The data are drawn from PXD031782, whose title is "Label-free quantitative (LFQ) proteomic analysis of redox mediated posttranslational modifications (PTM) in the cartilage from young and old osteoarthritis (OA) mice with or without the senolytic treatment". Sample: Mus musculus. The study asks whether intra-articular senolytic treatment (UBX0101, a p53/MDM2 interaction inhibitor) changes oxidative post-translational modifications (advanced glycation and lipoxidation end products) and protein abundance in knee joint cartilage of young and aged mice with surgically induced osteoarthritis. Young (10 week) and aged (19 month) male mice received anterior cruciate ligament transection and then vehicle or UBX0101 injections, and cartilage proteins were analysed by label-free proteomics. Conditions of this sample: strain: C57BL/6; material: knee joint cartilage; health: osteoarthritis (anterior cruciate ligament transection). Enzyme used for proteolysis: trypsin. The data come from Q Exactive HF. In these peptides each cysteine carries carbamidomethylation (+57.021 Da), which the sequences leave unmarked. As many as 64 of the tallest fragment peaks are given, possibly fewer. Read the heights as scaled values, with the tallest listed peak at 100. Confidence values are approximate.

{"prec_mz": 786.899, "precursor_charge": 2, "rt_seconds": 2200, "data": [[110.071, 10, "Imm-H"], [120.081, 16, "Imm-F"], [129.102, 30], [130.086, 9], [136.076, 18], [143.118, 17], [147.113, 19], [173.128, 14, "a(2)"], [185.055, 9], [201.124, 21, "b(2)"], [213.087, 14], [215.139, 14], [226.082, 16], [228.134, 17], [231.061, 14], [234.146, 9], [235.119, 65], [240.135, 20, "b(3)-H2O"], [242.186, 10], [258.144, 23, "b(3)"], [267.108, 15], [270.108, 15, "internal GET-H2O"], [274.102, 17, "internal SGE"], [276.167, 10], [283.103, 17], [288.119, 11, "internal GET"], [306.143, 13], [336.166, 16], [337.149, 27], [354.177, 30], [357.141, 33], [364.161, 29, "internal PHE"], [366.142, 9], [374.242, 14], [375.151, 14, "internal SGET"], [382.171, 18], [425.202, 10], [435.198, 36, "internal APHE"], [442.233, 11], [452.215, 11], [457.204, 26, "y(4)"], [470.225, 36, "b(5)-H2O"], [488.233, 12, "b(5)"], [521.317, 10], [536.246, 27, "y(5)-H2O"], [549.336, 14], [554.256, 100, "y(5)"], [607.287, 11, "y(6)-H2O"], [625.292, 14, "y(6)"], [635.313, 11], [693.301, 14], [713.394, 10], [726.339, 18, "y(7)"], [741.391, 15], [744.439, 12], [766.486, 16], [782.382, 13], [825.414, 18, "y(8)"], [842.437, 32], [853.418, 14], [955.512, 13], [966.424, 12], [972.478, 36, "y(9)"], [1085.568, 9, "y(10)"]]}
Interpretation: ISGETIFVTAPHEAT
Confidence in the match: very high, 99%
Modifications: none
Formula: C70H109N17O24
Calculated mass: 1571.7831 Da
Cleavages seen: 9 of 14
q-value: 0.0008
Residues whose order the peaks leave open: I1-S2, E4-T5, H12-T15